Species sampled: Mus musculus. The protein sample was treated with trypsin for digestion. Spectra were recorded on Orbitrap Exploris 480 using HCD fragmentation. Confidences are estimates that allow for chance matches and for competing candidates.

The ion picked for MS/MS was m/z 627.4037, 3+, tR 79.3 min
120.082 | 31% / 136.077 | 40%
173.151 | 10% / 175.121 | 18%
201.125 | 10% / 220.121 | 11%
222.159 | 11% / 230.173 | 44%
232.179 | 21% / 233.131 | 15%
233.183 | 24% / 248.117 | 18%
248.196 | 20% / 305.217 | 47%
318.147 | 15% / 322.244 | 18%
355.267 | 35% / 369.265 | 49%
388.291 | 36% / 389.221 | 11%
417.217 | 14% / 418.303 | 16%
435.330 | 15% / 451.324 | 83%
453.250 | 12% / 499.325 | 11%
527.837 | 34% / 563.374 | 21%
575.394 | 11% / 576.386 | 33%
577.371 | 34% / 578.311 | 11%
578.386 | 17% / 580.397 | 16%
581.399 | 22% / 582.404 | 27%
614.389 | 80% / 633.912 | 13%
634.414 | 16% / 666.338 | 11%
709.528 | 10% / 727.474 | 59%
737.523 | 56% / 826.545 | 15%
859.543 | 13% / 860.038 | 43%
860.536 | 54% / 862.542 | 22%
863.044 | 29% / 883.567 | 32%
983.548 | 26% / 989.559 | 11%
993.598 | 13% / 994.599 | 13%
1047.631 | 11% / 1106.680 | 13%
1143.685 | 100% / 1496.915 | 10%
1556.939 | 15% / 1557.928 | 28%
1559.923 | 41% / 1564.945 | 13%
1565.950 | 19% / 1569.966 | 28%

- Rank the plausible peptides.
  1. [+304.2071]-K[+304.2071]PYGVLYK[+304.2071] - 0.99

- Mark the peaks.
  451.324 (y1), 614.389 (y2), 727.474 (y3), 826.545 (y4), 883.567 (y5), 1143.685 (y7), 737.523 (b1), 369.265 (b1^2), 499.325 (b3^2), 527.837 (b4^2), 577.371 (b5^2), 633.912 (b6^2), 709.528 (a1), 318.147 (int PYG), 417.217 (int PYGV), 136.077 (imm Y), 305.217 (intact tag), 634.414 (b6^2 M+1)

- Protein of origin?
  Ribosome production factor 2 homolog (Rpf2, Q9JJ80), residues 57 to 64.

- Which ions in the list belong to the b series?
  b1, b3, b4, b5 and b6.

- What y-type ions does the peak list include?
  y1, y2, y3, y4, y5 and y7.